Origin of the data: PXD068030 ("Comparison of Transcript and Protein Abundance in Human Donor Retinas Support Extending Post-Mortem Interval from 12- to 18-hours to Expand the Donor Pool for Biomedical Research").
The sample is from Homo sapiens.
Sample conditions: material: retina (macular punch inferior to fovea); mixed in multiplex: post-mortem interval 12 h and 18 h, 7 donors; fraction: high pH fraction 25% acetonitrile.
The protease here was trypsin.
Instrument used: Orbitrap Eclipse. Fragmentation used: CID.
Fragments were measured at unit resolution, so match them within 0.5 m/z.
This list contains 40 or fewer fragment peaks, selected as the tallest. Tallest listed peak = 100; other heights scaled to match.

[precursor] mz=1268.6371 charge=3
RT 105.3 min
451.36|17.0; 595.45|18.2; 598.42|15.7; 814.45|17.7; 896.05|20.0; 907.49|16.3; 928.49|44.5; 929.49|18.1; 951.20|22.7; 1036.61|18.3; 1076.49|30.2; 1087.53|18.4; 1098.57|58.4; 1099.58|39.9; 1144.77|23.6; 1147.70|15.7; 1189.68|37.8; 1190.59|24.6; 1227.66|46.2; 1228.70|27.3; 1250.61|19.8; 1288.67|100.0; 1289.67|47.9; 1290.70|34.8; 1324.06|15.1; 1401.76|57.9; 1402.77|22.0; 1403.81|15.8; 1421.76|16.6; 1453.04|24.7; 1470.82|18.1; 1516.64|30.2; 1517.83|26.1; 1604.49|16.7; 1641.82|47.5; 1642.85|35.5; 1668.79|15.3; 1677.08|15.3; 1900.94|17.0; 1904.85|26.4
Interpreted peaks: b(9) (1288.67), y(7) (1098.57), b(10) (1401.76), b(9) isotope (1289.67), y(12) (1641.82), y(8) (1227.66), y(5) (928.49), y(7) isotope (1099.58), b(8) (1189.68), y(12) isotope (1642.85), b(7) (1076.49), b(11) (1516.64), y(8) isotope (1228.70), b(11) isotope (1517.83), b(8) isotope (1190.59), y(17)^2+ (1144.77), y(14)^2+ (951.20), b(10) isotope (1402.77), b(13)^2+ (896.05), y(16)^2+ (1087.53), b(8)^2+ (595.45), y(23)-H2O^2+ (1470.82), y(4) (814.45), y(14) (1900.94), y(1) (451.36), y(2) (598.42), b(27)^2+ (1677.08)
Possible peptides:
#1 (tmtpro)-SPEEVTELVLDNC(cam)LC(cam)VN(deam)GEIEGLNDTFK(tmtpro) - 85%
Chemical formula: C151[13C]14H265N35[15N]4O58S2; Calculated mass: 3802.8778 Da; Precursor mass error: +3.1 ppm; Cleavages seen: 15 of 27; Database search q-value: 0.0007; Source protein: Acidic leucine-rich nuclear phosphoprotein 32 family member E (ANP32E, Q9BTT0); Position in protein: 15-42; Species: Homo sapiens